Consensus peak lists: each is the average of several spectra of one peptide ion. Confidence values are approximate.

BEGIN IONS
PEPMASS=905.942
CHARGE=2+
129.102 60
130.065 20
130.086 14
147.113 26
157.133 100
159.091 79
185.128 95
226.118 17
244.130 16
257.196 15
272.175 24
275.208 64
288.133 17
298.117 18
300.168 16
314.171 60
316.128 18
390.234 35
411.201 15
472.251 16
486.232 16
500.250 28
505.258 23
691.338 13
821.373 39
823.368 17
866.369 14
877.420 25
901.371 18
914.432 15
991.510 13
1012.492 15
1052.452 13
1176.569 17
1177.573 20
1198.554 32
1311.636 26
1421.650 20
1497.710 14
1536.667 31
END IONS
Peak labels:
147.113: y(1) +K
275.208: y(2) +K
390.234: y(3) +D
505.258: y(4) +D
691.338: y(5) +W
877.420: y(6) +W
1176.569: y(9) +ADI
185.128: b(2) +AL
821.373: b(7)
1421.650: b(11)
1536.667: b(12) +D
129.102: y(1)-H2O
130.086: y(1)-NH3
257.196: y(2)-H2O
157.133: a(2)
244.130: internal DK
272.175: internal WL-CO
300.168: internal WL
486.232: internal WLAD
159.091: imm W
1177.573: y(9)+i
Best match: ALEWLADIWWDDKK with a sodium ion in place of a proton (+21.982 Da); the site is not settled [99%]

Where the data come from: For these spectra the fragmentation method was HCD.